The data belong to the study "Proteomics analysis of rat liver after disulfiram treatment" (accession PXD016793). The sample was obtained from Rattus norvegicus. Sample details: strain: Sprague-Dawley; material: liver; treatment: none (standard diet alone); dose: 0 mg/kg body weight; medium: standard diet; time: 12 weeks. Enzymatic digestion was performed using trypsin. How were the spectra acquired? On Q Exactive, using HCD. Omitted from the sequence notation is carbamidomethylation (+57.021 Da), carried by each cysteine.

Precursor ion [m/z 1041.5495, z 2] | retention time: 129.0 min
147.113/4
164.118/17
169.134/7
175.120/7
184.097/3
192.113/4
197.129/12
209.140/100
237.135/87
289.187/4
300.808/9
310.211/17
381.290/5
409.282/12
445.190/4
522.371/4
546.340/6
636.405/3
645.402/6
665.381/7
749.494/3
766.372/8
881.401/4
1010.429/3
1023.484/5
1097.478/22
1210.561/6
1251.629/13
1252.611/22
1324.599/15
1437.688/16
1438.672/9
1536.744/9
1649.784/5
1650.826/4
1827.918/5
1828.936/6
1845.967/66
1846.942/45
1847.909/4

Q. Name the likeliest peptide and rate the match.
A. HVPVLVLNISEDFSENAAK, very high

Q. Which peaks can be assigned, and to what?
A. 147.113 is y1, 289.187 is y3, 766.372 is y7, 881.401 is y8, 1097.478 is y10, 1210.561 is y11, 1324.599 is y12, 1437.688 is y13, 1536.744 is y14, 1845.967 is y17, 237.135 is b2, 546.340 is b5, 645.402 is b6, 1828.936 is y17-17, 1846.942 is b17-18, 1847.909 is b17-17, 209.140 is a2, 169.134 is int. VP-28, 197.129 is int. VP, 310.211 is int. PVL, 409.282 is int. VPVL, 445.190 is int. ISED, 636.405 is int. PVLVLN

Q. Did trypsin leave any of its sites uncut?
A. Zero missed sites.

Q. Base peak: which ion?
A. You are looking at a2 at m/z 209.140, which corresponds to the first 2 residues (HV), charge 1+, minus CO.

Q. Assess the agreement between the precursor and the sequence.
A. The expected m/z is 1041.5469, making the error +2.5 ppm.